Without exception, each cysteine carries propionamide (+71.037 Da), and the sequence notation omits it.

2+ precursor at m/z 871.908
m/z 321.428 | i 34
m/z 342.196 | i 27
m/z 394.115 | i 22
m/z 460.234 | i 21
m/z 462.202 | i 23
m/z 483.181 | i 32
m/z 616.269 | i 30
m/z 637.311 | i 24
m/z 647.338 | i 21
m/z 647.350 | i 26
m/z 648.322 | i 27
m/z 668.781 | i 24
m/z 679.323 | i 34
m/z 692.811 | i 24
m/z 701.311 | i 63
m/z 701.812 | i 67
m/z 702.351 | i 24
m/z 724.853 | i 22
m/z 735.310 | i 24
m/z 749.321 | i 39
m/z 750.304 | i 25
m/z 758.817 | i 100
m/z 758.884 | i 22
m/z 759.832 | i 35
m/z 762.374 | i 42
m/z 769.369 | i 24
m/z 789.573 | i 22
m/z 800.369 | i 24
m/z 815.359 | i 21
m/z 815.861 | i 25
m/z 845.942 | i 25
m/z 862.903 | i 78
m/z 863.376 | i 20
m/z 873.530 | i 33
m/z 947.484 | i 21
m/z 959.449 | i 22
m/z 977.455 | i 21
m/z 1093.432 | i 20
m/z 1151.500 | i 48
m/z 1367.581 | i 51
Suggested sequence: ILDYSCSQDRDTQK (confident)
Mods: only the fixed ones
Elemental formula: C71H115N21O28S
Matched intensity: 49%
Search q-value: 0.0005
Protein's organism: Homo sapiens
Precursor neutral mass: 1741.801 Da
Interpreted peaks:
m/z 321.428 | i 34 | assignment unknown
m/z 342.196 | i 27 | assignment b3
m/z 394.115 | i 22 | assignment unknown
m/z 460.234 | i 21 | assignment unknown
m/z 462.202 | i 23 | assignment unknown
m/z 483.181 | i 32 | assignment unknown
m/z 616.269 | i 30 | assignment unknown
m/z 637.311 | i 24 | assignment unknown
m/z 647.338 | i 21 | assignment unknown
m/z 647.350 | i 26 | assignment y5
m/z 648.322 | i 27 | assignment unknown
m/z 668.781 | i 24 | assignment unknown
m/z 679.323 | i 34 | assignment unknown
m/z 692.811 | i 24 | assignment unknown
m/z 701.311 | i 63 | assignment y11++
m/z 701.812 | i 67 | assignment y11++ 13C
m/z 702.351 | i 24 | assignment unknown
m/z 724.853 | i 22 | assignment unknown
m/z 735.310 | i 24 | assignment unknown
m/z 749.321 | i 39 | assignment unknown
m/z 750.304 | i 25 | assignment y12-NH3++
m/z 758.817 | i 100 | assignment y12++
m/z 758.884 | i 22 | assignment unknown
m/z 759.832 | i 35 | assignment unknown
m/z 762.374 | i 42 | assignment y6
m/z 769.369 | i 24 | assignment unknown
m/z 789.573 | i 22 | assignment unknown
m/z 800.369 | i 24 | assignment unknown
m/z 815.359 | i 21 | assignment y13++
m/z 815.861 | i 25 | assignment y13++ 13C
m/z 845.942 | i 25 | assignment unknown
m/z 862.903 | i 78 | assignment precursor-H2O++
m/z 863.376 | i 20 | assignment precursor-NH3++
m/z 873.530 | i 33 | assignment unknown
m/z 947.484 | i 21 | assignment unknown
m/z 959.449 | i 22 | assignment y8-H2O
m/z 977.455 | i 21 | assignment y8
m/z 1093.432 | i 20 | assignment unknown
m/z 1151.500 | i 48 | assignment y9
m/z 1367.581 | i 51 | assignment b11

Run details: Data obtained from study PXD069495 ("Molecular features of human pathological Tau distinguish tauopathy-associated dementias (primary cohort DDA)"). Taxonomy: Homo sapiens. Sample conditions: material: cerebral cortex; clinical group: chronic traumatic encephalopathy; extract: sarkosyl-insoluble fraction. Enzyme: trypsin. The instrument used was timsTOF Pro.